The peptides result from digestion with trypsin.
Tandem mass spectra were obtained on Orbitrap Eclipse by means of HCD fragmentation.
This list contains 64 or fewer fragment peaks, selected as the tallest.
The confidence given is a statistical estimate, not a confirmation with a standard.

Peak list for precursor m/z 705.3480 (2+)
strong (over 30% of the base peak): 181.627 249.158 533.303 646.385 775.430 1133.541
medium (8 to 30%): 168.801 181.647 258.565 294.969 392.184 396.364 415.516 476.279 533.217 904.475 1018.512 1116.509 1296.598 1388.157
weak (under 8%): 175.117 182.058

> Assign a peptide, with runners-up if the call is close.
LYDNEEIGSLTR 0.99

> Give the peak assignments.
175.117 y1, 249.158 a2, 392.184 b3, 476.279 y4, 533.303 y5, 646.385 y6, 775.430 y7, 904.475 y8, 1018.512 y9, 1116.509 b10-H2O, 1133.541 y10, 1296.598 y11

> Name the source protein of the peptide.
Vacuolar aminopeptidase 1 (APE1, P14904), residues 335 to 346.

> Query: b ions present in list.
b3.

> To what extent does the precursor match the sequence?
The calculated m/z equals 705.3490; accordingly, the error equals -1.4 ppm.